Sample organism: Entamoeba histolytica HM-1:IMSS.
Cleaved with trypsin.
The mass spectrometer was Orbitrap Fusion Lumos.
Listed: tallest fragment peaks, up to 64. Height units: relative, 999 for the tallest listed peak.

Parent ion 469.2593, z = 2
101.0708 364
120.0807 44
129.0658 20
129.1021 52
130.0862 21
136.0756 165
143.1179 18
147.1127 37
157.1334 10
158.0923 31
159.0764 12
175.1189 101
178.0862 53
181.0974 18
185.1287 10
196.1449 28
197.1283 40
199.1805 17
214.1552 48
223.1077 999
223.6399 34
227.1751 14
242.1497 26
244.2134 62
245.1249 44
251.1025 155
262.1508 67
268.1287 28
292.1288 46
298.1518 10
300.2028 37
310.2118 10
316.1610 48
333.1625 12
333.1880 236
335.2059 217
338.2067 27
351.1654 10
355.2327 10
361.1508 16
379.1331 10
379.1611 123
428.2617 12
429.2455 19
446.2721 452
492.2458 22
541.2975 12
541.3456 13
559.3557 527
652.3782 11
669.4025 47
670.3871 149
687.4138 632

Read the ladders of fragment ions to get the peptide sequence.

Since the precursor at m/z 469.2593 has charge 2+, its neutral mass is 936.504 Da.

The y ions, taken from the C-terminus, build up from water plus a proton (19.018):
y1 175.1189: +156.1011 = R
y2 262.1508: +87.0319 = S
y3 333.1880: +71.0372 = A
y4 446.2721: +113.0841 = L/I
y5 559.3557: +113.0836 = L/I
y6 687.4138: +128.0581 = Q
Spacing between the final y ion and MH+: 250.10 = tentatively S + Y, order unknown

The b ions, taken from the N-terminus, build up from a proton (1.007):
b2 251.1025: +250.0952 = tentatively S + Y, order unknown
b3 379.1611: +128.0586 = Q
b4 492.2458: +113.0847 = L/I

These steps get as far as <250.0952>QLLASR, leaving the gaps open. Any L could be I.

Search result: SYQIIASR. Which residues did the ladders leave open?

250.0952: SY, 250.095 by calculation
Peptide mass: 936.503 Da (calculated).

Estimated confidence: 99%
Marked peaks:
- 101.0708: imm(Q)
- 136.0756: imm(Y)
- 157.1334: IA-CO internal
- 158.0923: y1-NH3
- 159.0764: AS internal
- 175.1189: y1
- 185.1287: IA internal
- 199.1805: II-CO internal
- 214.1552: QI-CO internal
- 223.1077: a2
- 223.6399: y4 2+
- 227.1751: II internal
- 242.1497: QI internal
- 245.1249: y2-NH3
- 251.1025: b2
- 262.1508: y2
- 292.1288: YQ internal
- 316.1610: y3-NH3
- 333.1880: y3
- 335.2059: y6-H2O 2+
- 351.1654: a3
- 355.2327: QII internal
- 361.1508: b3-H2O
- 379.1611: b3
- 428.2617: y4-H2O
- 429.2455: y4-NH3
- 446.2721: y4
- 492.2458: b4
- 541.3456: y5-H2O
- 559.3557: y5
- 669.4025: y6-H2O
- 670.3871: y6-NH3
- 687.4138: y6